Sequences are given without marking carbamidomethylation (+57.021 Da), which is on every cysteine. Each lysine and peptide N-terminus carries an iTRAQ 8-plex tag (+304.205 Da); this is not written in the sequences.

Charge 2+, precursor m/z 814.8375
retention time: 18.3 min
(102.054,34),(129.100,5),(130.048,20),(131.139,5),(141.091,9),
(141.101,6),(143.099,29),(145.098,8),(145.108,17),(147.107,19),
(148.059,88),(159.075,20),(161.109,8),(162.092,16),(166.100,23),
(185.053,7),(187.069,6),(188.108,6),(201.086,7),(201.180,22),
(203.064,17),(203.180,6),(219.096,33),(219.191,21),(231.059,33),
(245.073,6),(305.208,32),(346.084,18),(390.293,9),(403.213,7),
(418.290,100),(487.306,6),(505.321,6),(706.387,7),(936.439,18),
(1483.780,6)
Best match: ISSNDDEDDDAE, 90%
Elemental formula: C56[13C]7H97N16[15N]O33
Calculated mass: 1627.6640 Da
Mass error: -2.2 ppm
Matched intensity: 42%
Bond coverage: 4 of 11
Observed mass: 1627.660 Da
What each peak is: y1 = 148.059, y2 = 219.096, b1 = 418.290, b2 = 505.321, y1-H2O = 130.048, y2-H2O = 201.086, immonium E = 102.054

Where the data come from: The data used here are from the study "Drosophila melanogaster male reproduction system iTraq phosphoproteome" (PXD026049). The biological material was derived from Drosophila melanogaster. The sample: material: male reproductive system (testis, accessory gland, ejaculatory duct, ejaculatory bulb); extract: TiO2 phosphopeptide enrichment; mixed conditions: Wolbachia wMel-infected and uninfected males, 3 replicates each. The peptides result from digestion with trypsin. Measured on Q Exactive HF (HCD).